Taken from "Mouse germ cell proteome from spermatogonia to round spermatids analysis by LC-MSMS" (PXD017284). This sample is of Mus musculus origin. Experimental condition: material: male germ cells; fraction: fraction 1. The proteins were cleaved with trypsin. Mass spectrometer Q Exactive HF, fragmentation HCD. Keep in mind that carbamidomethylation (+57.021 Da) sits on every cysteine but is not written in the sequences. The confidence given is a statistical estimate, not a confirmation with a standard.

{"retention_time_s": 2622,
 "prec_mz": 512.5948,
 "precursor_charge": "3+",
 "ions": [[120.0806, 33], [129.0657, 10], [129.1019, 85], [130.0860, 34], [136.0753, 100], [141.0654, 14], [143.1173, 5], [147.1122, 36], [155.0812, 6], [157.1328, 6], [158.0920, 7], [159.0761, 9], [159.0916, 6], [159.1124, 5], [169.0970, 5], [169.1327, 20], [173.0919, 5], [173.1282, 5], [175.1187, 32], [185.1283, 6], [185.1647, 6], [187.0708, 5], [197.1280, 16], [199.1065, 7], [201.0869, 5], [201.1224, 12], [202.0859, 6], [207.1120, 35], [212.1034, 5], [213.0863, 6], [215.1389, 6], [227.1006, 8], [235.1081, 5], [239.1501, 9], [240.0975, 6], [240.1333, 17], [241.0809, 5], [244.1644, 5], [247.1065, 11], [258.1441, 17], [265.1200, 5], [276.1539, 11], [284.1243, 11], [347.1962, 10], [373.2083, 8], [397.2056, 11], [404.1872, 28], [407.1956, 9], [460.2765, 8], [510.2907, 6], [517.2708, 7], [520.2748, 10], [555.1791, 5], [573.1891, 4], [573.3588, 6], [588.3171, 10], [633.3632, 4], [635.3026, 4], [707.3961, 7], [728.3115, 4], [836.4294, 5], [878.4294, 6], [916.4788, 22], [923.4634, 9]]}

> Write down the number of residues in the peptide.
Length: 13 residues.

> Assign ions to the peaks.
129.1019 y1-18, 130.0860 y1-17, 136.0753 immonium Y, 147.1122 y1, 207.1120 a2, 235.1081 b2, 258.1441 y2-18, 276.1539 y2, 284.1243 internal PAD, 397.2056 internal PADL, 407.1956 y3, 510.2907 internal PADLL, 520.2748 y4, 633.3632 y5, 916.4788 y8

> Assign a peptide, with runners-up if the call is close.
  AYEQKPADLLMEK - 99%